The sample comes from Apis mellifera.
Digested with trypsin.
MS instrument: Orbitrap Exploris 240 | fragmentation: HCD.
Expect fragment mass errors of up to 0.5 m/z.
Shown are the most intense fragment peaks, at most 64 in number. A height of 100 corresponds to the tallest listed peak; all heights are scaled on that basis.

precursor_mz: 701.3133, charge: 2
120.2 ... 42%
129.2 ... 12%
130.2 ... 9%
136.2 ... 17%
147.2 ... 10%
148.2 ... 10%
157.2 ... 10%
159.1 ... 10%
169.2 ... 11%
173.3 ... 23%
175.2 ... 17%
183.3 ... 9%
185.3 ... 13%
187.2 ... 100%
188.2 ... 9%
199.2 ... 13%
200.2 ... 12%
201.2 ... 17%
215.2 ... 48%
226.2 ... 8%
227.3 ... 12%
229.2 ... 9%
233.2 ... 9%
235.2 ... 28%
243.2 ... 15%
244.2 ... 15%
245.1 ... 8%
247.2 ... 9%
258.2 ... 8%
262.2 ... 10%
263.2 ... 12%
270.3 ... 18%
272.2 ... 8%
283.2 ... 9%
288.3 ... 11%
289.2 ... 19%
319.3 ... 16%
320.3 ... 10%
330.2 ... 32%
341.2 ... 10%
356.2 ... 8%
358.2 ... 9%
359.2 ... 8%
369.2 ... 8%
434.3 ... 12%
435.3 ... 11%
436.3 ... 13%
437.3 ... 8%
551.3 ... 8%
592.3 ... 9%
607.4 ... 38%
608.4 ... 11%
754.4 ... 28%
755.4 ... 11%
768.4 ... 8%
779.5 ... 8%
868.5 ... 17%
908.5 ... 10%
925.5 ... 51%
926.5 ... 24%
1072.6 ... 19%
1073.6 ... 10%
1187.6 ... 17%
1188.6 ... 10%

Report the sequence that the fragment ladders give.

Converting the precursor at m/z 701.3133 (2+) to neutral mass gives 1400.612 Da.

Here is the y series, read from the C-terminus and starting from water plus a proton (19.018):
y1 175.2: +156.2 = R
y? 289.2: +114.0 = maybe N, or G + G
y? 436.3: +147.1 = F
y? 607.4: +171.1 = a gap that could be G + N
y? 754.4: +147.0 = F
y? 868.5: +114.1 = N
y? 925.5: +57.0 = G
y? 1072.6: +147.1 = F
y? 1187.6: +115.0 = D
The whole peptide (MH+) lies 214.0 above the last y ion, matching a gap that could be D + V, or L/I + T

With a proton (1.007) as the starting point, the b ladder from the N-terminus reads:
b2 215.2: +214.2 = a gap that could be D + V, or L/I + T
b3 330.2: +115.0 = D

Putting the steps together: <gap 214.2>DFGNF<gap 171.1>F<gap 114.0>R. This is not a full sequence.

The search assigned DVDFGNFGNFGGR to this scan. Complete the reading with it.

- DV: calculated 214.095, observed 214.2
- GN: calculated 171.064, observed 171.1
- GG: calculated 114.043, observed 114.0
Whole peptide: calculated 1400.611 Da, measured 1400.612.

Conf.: 99%
Fragment assignments:
  120.2 imm F
  157.2 y1-H2O
  175.2 y1
  187.2 a2
  215.2 b2
  272.2 y3-NH3
  289.2 y3
  330.2 b3
  436.3 y4
  607.4 y6
  608.4 y6 13C
  754.4 y7
  755.4 y7 13C
  868.5 y8
  925.5 y9
  926.5 y9 13C
  1072.6 y10
  1073.6 y10 13C
  1187.6 y11
  1188.6 y11 13C